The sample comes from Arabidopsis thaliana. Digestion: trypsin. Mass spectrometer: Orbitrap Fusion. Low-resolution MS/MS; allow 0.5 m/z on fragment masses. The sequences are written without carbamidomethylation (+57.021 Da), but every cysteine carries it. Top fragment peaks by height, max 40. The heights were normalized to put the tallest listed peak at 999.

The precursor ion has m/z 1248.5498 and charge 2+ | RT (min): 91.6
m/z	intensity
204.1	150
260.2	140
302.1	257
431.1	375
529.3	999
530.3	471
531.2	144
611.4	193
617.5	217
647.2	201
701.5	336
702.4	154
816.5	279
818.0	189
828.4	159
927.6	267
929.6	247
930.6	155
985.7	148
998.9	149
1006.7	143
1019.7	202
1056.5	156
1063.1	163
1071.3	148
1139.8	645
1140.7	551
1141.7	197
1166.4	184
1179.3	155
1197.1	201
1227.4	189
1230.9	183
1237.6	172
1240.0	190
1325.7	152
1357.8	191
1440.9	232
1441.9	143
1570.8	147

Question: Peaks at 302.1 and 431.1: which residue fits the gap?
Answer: For a gap of 129.0, the match is glutamate (E), with residue mass 129.0.

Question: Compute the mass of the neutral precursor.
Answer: Neutral mass = 2 × (m/z − 1.00728) = 2495.085 Da.

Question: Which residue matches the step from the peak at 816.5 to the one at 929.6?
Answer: The spacing comes out at 113.1. That corresponds to leucine or isoleucine (L/I), residue mass 113.1.

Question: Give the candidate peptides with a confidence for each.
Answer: {"DGEEVSFYEDGEPILDGDPGDLK": "99%"}

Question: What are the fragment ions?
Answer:
mz,ion
529.3,y(5)
1139.8,y(11)
1140.7,y(11) M+1
431.1,b(4)
701.5,y(7)
816.5,y(8)
927.6,b(8)
302.1,b(3)
929.6,y(9)
1440.9,y(14)
617.5,b(6)
1357.8,b(12)
1056.5,b(9)
930.6,y(9) M+1
702.4,y(7) M+1
1325.7,y(13)
1441.9,y(14) M+1
260.2,y(2)